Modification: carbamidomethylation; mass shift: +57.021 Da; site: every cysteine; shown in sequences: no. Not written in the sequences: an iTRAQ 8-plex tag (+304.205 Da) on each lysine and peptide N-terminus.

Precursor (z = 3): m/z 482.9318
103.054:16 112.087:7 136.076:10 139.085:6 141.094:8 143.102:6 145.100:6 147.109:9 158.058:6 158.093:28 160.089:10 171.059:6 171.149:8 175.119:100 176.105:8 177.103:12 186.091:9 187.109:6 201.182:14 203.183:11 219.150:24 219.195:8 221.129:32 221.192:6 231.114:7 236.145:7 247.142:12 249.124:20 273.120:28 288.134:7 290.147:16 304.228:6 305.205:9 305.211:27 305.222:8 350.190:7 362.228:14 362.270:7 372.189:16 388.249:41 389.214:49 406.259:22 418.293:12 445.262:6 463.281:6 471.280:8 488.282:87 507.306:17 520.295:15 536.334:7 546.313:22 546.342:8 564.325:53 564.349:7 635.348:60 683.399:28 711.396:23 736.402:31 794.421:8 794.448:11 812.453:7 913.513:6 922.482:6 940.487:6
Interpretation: TTGFTFVVDR
Estimated confidence: high, 99%
Alternatives: n/a
Modified residues: only the fixed ones | Calculated mass: 1445.7821 Da | Precursor error: -5.9 ppm | Matched intensity: 67% | Backbone bonds with an ion: 9 of 9 | Protein match: Lysocardiolipin acyltransferase 1 (Lclat1, Q3UN02) | Protein positions: 197-206 | Protein's organism: Mus musculus | Stretches of unproven order: none
Marked peaks: R-NH3 immonium 112.087; y1-NH3 158.093; y1 175.119; internal FV-CO 219.150; internal FT-CO 221.129; internal FT-H2O 231.114; internal FV 247.142; internal FT 249.124; y2-NH3 273.120; y2 290.147; cleaved tag 305.211; y3-NH3 372.189; y3 389.214; b1 406.259; y4 488.282; b2 507.306; a3 536.334; b3-H2O 546.313; b3 564.325; y5 635.348; a4 683.399; b4 711.396; y6 736.402; b5 812.453; y8-H2O 922.482; y8 940.487

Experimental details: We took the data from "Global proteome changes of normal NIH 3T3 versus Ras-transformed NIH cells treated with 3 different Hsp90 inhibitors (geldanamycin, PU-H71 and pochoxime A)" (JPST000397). The sample derives from Mus musculus. Conditions of this sample: material: cultured fibroblast cells; time: 24 h treatment; medium: DMEM with 10% fetal bovine serum; mixed in run: normal NIH-3T3 and Ras-transformed NIH-3T3 cells treated with vehicle (DMSO), geldanamycin, PU-H71 or pochoxime A. Digested with trypsin. Spectra from TripleTOF 5600.